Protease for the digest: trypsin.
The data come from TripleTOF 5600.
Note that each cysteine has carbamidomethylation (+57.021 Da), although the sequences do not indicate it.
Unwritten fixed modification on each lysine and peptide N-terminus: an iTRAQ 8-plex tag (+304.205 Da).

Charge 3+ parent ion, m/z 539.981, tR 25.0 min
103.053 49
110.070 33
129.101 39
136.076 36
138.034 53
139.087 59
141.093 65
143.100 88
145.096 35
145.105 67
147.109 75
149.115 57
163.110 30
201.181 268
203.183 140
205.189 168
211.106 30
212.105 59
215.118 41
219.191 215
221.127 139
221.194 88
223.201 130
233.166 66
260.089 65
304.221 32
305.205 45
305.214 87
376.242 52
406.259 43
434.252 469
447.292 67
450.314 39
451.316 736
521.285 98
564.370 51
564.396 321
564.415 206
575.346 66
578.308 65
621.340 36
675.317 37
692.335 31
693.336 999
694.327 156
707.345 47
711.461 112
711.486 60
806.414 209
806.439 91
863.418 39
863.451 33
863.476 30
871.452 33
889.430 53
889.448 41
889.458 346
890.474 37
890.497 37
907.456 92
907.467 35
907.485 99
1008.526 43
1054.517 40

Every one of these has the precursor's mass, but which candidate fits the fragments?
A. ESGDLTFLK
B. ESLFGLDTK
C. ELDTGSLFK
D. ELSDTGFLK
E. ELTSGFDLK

Choice A (ESGDLTFLK).

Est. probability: 99%
Interpreted peaks: {"305.21": "intact tag", "406.26": "a1", "434.25": "b1", "451.32": "y1", "521.29": "b2", "564.40": "y2", "578.31": "b3", "675.32": "b4-18", "693.34": "b4", "711.46": "y3", "806.41": "b5", "889.46": "b6-18", "907.47": "b6", "1054.52": "b7"}